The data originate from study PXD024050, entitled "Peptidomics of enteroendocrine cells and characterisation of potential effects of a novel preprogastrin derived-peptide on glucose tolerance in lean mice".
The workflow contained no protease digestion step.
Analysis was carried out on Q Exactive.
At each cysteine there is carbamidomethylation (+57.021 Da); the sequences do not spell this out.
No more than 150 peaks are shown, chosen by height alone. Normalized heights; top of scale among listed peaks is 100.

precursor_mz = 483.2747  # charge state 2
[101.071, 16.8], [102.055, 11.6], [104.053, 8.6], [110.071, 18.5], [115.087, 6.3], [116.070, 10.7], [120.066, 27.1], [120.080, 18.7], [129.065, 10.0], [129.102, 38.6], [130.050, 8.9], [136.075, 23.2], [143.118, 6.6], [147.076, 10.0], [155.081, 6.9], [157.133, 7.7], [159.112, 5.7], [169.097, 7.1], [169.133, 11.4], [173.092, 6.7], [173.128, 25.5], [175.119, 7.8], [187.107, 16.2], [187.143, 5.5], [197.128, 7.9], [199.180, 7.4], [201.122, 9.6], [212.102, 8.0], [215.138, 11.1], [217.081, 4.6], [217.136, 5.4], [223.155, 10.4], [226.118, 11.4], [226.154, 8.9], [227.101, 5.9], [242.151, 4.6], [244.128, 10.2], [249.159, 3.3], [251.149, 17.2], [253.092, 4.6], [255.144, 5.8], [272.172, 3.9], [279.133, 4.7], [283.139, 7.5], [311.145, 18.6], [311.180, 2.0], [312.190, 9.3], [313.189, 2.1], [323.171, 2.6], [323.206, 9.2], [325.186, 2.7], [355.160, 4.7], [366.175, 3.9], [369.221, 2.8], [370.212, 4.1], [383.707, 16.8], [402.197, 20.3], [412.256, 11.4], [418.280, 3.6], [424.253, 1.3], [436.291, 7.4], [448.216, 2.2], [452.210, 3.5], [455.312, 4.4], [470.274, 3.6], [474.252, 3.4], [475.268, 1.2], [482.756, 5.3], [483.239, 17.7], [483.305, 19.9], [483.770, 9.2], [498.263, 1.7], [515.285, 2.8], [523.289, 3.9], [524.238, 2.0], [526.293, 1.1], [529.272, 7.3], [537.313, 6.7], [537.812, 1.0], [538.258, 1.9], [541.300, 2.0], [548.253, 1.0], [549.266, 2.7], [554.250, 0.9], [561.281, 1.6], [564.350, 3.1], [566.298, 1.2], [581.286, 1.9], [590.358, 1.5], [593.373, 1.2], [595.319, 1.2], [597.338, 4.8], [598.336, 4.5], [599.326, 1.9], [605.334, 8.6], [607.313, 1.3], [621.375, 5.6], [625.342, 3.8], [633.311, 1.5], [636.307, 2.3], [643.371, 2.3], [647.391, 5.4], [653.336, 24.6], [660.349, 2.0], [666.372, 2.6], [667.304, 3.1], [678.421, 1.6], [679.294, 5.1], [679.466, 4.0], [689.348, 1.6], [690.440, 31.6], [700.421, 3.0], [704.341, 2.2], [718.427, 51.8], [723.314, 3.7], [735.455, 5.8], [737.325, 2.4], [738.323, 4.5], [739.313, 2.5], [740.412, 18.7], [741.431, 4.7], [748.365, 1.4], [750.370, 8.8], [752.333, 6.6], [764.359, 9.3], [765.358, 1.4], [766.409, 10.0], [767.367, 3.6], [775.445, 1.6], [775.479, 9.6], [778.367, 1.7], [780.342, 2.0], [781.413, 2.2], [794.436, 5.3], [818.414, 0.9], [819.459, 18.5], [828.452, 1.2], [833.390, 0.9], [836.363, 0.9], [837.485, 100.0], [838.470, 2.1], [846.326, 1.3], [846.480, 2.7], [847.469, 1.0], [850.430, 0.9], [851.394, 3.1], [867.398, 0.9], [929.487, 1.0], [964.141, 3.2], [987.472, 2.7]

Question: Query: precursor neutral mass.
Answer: The expression (m/z − 1.00728) × 2 evaluates to 964.535 Da.

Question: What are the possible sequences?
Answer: GAPPKIPGGAT
How sure: 0.99

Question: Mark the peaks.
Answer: 120.07 (y1), 402.20 (y5), 515.29 (y6), 643.37 (y7), 837.49 (y9), 129.07 (b2), 226.12 (b3), 323.17 (b4), 564.35 (b6), 718.43 (b8), 775.45 (b9), 846.48 (b10), 102.06 (y1-H2O), 173.09 (y2-H2O), 313.19 (y7-H2O++), 700.42 (b8-H2O), 101.07 (a2), 212.10 (internal PGG), 283.14 (internal PGGA), 323.21 (internal PPK), 325.19 (internal IPGG), 436.29 (internal PPKI)